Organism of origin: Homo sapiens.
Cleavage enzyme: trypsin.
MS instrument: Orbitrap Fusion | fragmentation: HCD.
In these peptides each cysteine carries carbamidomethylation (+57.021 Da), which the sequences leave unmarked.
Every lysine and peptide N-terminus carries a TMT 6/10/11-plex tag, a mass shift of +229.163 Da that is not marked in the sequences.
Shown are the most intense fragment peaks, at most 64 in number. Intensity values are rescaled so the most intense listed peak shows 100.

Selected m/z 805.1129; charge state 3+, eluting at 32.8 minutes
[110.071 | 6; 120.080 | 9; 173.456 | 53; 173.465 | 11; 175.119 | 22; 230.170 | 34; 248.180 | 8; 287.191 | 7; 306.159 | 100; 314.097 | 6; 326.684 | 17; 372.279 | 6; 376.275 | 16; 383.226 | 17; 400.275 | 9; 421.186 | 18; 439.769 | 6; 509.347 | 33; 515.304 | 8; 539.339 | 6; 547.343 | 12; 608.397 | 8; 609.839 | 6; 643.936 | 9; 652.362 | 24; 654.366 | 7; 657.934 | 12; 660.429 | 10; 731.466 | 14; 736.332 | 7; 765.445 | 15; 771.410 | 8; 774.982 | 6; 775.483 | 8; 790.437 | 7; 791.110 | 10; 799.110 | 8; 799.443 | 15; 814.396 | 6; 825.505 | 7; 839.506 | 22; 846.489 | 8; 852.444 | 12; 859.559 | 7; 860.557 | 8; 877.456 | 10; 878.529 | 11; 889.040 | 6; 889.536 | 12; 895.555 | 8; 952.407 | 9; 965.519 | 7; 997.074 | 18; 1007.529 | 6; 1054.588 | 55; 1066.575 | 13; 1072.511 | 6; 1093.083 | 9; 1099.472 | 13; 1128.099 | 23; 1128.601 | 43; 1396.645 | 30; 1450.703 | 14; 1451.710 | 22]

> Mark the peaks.
y1 +R (175.119), y2 +M (306.159), y3 +N[Deamidated] (421.186), y6 +VTD (736.332), y8 +SE (952.407), y9 +F (1099.472), y12 +PTV (1396.645), y13²⁺ +K (877.456), y15²⁺ +FI (1007.529), b1 +G (287.191), b2 +L (400.275), b3 +F (547.343), b4 +I (660.429), b5²⁺ +K (509.347), b7²⁺ +PT (608.397), b8²⁺ +V (657.934), b9²⁺ +F (731.466), b10²⁺ +S (774.982), b11²⁺ +E (839.506), b12²⁺ +V (889.040), b14²⁺ +TD (997.074), b15²⁺ +N[Deamidated] (1054.588), a2 (372.279), precursor-H2O³⁺ (799.110), precursor-NH3³⁺ (799.443), Imm-F (120.080), tag ion (230.170), b10²⁺ iso1 (775.483), b12²⁺ iso1 (889.536)

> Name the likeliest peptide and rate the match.
GLFIKPTVFSEVTDN[Deamidated]MR
Certainty: 99%
Other possibilities: none